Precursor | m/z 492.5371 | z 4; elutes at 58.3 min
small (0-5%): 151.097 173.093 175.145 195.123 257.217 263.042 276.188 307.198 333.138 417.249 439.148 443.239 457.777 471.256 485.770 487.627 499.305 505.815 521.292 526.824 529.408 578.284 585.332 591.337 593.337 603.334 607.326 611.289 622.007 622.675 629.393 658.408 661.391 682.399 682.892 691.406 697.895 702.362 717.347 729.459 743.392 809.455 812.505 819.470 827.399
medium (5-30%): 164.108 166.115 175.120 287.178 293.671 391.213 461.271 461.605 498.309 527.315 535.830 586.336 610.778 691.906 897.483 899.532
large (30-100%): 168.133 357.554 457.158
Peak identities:
175.120 y1+ +R
166.115 y2++ +R
457.777 y7++
535.830 y8++ +R
357.554 y8+++
897.483 b7+
526.824 y8-H2O++
527.315 y8-NH3++
Likeliest peptide: SPPRM(ox)RRRSRSPRRR (90%)
Modified residues: oxidation on M5
Molecular formula: C77H143N39O20S
Theoretical neutral mass: 1966.1092 Da
Precursor mass error: +5.1 ppm
Explained intensity: 21%
Bond coverage: 4 of 14
Protein: RNA-binding protein with serine-rich domain 1 (RNPS1, Q15287)
Residues: 266-280
Order not shown by the fragments: S1-R7, S9-R13

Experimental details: The sample derives from Homo sapiens. The proteins underwent trypsin digestion. Acquired with HCD fragmentation.